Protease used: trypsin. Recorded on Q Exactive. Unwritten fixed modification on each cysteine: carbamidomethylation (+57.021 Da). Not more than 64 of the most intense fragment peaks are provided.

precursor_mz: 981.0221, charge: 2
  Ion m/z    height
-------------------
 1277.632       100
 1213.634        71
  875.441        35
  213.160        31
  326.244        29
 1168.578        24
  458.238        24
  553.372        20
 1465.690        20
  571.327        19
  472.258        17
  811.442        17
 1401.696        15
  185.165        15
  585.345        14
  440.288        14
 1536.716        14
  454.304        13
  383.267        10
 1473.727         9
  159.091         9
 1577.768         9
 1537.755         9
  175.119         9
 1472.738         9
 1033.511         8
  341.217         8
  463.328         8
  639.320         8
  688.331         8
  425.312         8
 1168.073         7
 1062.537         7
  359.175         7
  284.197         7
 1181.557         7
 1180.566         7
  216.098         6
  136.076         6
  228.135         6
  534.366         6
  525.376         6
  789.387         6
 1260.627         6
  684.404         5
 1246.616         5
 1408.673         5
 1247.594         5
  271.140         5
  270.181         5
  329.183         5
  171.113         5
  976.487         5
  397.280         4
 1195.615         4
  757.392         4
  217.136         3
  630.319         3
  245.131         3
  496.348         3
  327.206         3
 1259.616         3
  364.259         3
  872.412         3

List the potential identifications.
VIIVAGMPFGTPGATNM[Oxidation]IR
Confidence: confident, 98%

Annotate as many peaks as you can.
{"y1": 175.119, "y8": 875.441, "y9": 976.487, "y10": 1033.511, "y11": 1180.566, "y12": 1277.632, "y12²⁺": 639.320, "y13": 1408.673, "y14": 1465.690, "y15": 1536.716, "b2": 213.160, "b3": 326.244, "b4": 425.312, "b5": 496.348, "b6": 553.372, "b7": 684.404, "y8-CH4SO": 811.442, "y12-CH4SO": 1213.634, "y12-H2O": 1259.616, "y12-H2O²⁺": 630.319, "y14-CH4SO": 1401.696, "y15-CH4SO": 1472.738, "a2": 185.165, "a6": 525.376, "int. VA": 171.113, "int. TN": 216.098, "int. VAG": 228.135, "int. IVA": 284.197, "int. IVAG": 341.217, "int. VAGM": 359.175, "int. IIVA": 397.280}

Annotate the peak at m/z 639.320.
m/z: 639.320 | Ion: y12²⁺ | Description: the last 12 residues (PFGTPGATNMIR), charge 2+

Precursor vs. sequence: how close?
That is an error of +1.1 ppm, since the calculated m/z is 981.0210.

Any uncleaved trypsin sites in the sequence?
No.